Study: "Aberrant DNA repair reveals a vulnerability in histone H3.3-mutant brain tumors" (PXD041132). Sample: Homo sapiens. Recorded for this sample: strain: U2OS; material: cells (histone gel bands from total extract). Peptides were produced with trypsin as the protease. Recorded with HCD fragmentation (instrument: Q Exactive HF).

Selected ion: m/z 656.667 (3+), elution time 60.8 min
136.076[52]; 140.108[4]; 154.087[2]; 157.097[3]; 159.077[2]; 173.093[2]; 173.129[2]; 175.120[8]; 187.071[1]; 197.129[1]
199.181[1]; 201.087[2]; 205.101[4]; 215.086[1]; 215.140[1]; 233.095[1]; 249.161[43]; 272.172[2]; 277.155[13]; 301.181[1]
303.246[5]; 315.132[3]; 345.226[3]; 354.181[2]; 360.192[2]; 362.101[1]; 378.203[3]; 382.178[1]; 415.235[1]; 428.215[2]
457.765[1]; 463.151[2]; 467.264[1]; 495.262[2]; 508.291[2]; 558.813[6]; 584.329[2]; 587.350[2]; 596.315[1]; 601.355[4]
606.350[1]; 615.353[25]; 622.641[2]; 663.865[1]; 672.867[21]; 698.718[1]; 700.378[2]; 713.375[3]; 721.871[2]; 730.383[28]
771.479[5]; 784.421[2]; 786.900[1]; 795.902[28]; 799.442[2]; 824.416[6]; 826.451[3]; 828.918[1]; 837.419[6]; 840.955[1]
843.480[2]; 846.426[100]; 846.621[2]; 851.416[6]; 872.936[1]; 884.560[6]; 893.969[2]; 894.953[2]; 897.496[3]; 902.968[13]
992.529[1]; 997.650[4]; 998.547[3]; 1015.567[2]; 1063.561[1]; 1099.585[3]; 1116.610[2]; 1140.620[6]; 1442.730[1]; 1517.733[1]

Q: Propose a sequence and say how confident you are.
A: YLTMDDLTTALEGNRVR
Confidence: almost certain, 99%

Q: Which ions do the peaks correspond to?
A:
- imm(Y), 136.076
- internal-EG-CO, 159.077
- internal-TA, 173.093
- y1, 175.120
- internal-EG, 187.071
- internal-LT-H2O, 197.129
- internal-TM-CO, 205.101
- internal-TM-H2O, 215.086
- internal-LT, 215.140
- internal-TM, 233.095
- a2, 249.161
- b2, 277.155
- y5²⁺, 301.181
- b3-H2O, 360.192
- internal-MDD, 362.101
- b3, 378.203
- y8²⁺, 457.765
- internal-TMDD, 463.151
- y9²⁺, 508.291
- y10²⁺, 558.813
- y5-NH3, 584.329
- y5, 601.355
- y11-H2O²⁺, 606.350
- y11²⁺, 615.353
- y12-H2O²⁺, 663.865
- y12²⁺, 672.867
- y6-NH3, 713.375
- y13-NH3²⁺, 721.871
- y14-H2O²⁺, 786.900
- y14²⁺, 795.902
- y7-NH3, 826.451
- y15-H2O²⁺, 837.419
- y7, 843.480
- y15²⁺, 846.426
- y16-H2O²⁺, 893.969
- y8-NH3, 897.496
- y16²⁺, 902.968
- y9-NH3, 998.547
- y9, 1015.567
- y10-NH3, 1099.585
- y10, 1116.610
- y13-NH3, 1442.730